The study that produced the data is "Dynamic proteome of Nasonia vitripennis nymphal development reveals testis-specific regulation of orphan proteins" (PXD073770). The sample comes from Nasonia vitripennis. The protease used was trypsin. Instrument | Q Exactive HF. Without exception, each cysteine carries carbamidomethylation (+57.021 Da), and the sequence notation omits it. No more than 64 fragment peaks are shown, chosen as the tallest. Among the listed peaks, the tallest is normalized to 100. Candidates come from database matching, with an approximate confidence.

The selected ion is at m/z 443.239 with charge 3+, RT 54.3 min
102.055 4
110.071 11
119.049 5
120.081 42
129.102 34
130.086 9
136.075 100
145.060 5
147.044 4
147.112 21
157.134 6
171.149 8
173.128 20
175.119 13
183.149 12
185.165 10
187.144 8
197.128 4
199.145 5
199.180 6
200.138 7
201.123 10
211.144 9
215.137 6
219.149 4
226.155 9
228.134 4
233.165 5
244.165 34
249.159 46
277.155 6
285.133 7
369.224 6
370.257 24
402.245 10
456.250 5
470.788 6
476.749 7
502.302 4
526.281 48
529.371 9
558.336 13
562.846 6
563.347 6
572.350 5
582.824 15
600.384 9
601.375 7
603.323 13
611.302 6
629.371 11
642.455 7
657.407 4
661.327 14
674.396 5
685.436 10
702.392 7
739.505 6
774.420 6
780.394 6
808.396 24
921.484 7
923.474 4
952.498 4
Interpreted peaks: Y immonium at 136.08; y8^2 at 526.28; a2 at 249.16; F immonium at 120.08; y1-H2O at 129.10; y2 at 244.17; y1 at 147.11; y9^2 at 582.82; y1-NH3 at 130.09; y2-H2O at 226.16; y7^2 at 476.75; b2 at 277.16; E immonium at 102.06; y7 at 952.50
Match: YIVFREEFPK
Estimated probability: 0.99
Alternative assignments: none close
Calculated monoisotopic mass: 1326.6972 Da
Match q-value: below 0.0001